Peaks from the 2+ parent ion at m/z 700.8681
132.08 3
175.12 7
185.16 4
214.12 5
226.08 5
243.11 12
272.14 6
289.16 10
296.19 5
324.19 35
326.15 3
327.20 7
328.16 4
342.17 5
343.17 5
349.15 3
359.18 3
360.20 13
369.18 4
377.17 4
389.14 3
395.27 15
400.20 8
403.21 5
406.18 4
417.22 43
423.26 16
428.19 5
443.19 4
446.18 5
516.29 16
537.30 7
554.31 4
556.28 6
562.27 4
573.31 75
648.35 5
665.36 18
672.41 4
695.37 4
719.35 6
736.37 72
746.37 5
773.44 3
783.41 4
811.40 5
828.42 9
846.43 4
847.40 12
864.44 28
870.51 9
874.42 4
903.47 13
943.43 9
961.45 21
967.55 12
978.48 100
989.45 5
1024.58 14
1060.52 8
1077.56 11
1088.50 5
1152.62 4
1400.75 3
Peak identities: 175.12: y1 | 289.16: y2 | 360.20: y3 | 417.22: y4 | 516.29: y5 | 573.31: y6 | 736.37: y7 | 864.44: y8 | 978.48: y9 | 1077.56: y10 | 324.19: b3 | 423.26: b4 | 537.30: b5 | 665.36: b6 | 828.42: b7 | 272.14: y2-NH3 | 400.20: y4-NH3 | 556.28: y6-NH3 | 719.35: y7-NH3 | 847.40: y8-NH3 | 961.45: y9-NH3 | 1060.52: y10-NH3 | 648.35: b6-NH3 | 811.40: b7-NH3 | 296.19: a3 | 395.27: a4 | 243.11: int NQ | 327.20: int LVN | 349.15: int QYG
Match: [Gln->pyro-Glu]-QVLVNQYGVGANR (prob. 0.99)
PTMs: cyclisation to pyroglutamate on the N-terminus; Formula: C61H97N19O19; Precursor error: +0.6 ppm; Explained intensity: 76%; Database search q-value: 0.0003

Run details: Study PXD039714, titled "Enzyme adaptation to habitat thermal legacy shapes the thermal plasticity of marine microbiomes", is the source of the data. Experimental condition: organism: marine sediment microbial community; material: marine sediment proteome. Protease used: trypsin. The instrument was TripleTOF 5600.